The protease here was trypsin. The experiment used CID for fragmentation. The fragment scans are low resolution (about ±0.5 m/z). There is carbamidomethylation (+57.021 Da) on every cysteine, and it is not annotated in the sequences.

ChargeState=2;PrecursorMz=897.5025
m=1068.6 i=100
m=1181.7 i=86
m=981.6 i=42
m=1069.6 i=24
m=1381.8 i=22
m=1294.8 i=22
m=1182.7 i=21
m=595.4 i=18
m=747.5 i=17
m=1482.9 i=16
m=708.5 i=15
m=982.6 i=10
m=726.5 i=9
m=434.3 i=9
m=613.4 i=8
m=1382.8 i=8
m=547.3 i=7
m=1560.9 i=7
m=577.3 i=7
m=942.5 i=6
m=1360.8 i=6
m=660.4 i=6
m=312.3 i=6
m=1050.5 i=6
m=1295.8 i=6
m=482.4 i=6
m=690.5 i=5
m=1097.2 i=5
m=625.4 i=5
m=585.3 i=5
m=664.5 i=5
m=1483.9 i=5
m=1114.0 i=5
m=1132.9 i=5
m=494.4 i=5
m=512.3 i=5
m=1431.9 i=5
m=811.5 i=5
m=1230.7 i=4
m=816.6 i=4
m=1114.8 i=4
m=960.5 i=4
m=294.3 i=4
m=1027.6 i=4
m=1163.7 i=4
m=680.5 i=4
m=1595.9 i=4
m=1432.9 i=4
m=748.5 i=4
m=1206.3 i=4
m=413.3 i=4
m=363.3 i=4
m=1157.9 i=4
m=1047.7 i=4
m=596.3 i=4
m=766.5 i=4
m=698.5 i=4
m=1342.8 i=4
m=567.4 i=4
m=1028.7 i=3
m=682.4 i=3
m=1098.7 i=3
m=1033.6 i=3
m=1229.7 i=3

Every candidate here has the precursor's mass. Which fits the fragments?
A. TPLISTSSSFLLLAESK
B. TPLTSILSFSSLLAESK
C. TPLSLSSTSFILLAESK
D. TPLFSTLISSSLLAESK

B = TPLTSILSFSSLLAESK. The counts of b and y ions that match are 13 for A, 21 for B, 12 for C and 13 for D.

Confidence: 99%
Fragment assignments:
m/z 1068.6: y10
m/z 1181.7: y11
m/z 981.6: y9
m/z 1069.6: y10+i
m/z 1381.8: y13
m/z 1294.8: y12
m/z 1182.7: y11+i
m/z 595.4: b6-18
m/z 747.5: y7
m/z 1482.9: y14
m/z 708.5: b7-18
m/z 982.6: y9+i
m/z 726.5: b7
m/z 434.3: y4
m/z 613.4: b6
m/z 1382.8: y13+i
m/z 547.3: y5
m/z 1560.9: b15
m/z 942.5: b9-18
m/z 1360.8: b13
m/z 660.4: y6
m/z 312.3: b3
m/z 1050.5: y10-18
m/z 1295.8: y12+i
m/z 585.3: a6
m/z 1483.9: y14+i
m/z 1431.9: b14
m/z 816.6: y8-18
m/z 960.5: b9
m/z 294.3: b3-18
m/z 1163.7: y11-18
m/z 1595.9: y15
m/z 1432.9: b14+i
m/z 748.5: y7+i
m/z 413.3: b4
m/z 363.3: y3
m/z 1047.7: b10
m/z 698.5: a7
m/z 1342.8: b13-18
m/z 1229.7: b12-18